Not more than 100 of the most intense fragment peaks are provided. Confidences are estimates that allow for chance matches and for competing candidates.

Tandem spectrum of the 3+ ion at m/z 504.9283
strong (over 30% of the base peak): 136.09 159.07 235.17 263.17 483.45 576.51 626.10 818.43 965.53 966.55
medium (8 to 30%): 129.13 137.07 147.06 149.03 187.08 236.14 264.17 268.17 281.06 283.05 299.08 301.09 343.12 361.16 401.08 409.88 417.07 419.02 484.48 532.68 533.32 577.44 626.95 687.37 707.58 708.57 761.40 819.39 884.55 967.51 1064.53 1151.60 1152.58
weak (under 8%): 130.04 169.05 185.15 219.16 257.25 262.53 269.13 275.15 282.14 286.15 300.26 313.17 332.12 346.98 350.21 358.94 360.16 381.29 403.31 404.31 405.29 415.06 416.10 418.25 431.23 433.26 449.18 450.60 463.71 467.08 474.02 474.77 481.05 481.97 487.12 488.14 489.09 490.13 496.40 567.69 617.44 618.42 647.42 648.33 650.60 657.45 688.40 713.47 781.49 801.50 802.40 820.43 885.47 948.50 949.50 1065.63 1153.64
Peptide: VYVSVFGNDEQKK - 0.99
Calculated monoisotopic mass: 1511.7620 Da; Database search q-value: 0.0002; Protein's organism: Ruminiclostridium cellulolyticum
Ions assigned: 129.13 [y(1)-18] | 136.09 [Y immonium] | 147.06 [y(1)] | 235.17 [a(2)] | 257.25 [y(2)-18] | 263.17 [b(2)] | 275.15 [y(2)] | 381.29 [y(6)^2+] | 403.31 [y(3)] | 409.88 [y(7)^2+] | 431.23 [b(4)-18] | 449.18 [b(4)] | 483.45 [y(8)^2+] | 532.68 [y(9)^2+] | 576.51 [y(10)^2+] | 626.10 [y(11)^2+] | 647.42 [y(5)] | 707.58 [y(12)^2+] | 761.40 [y(6)] | 818.43 [y(7)] | 819.39 [y(7) 13C] | 948.50 [y(8)-17] | 965.53 [y(8)] | 1064.53 [y(9)] | 1065.63 [y(9) 13C] | 1151.60 [y(10)]

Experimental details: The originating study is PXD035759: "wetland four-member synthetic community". Conditions of this sample: organism: Ruminiclostridium cellulolyticum + Desulfovibrio vulgaris + Methanospirillum hungatei + Methanosaeta concilii; strain: H10 + Hildenborough + JF-1 + GP6; material: cells (quad-culture cell pellet); medium: modified VM medium with 10 g/L cellulose. Proteins were proteolysed with trypsin. Spectra from LTQ Orbitrap Elite, fragmentation method HCD. Low-resolution MS/MS; allow 0.5 m/z on fragment masses.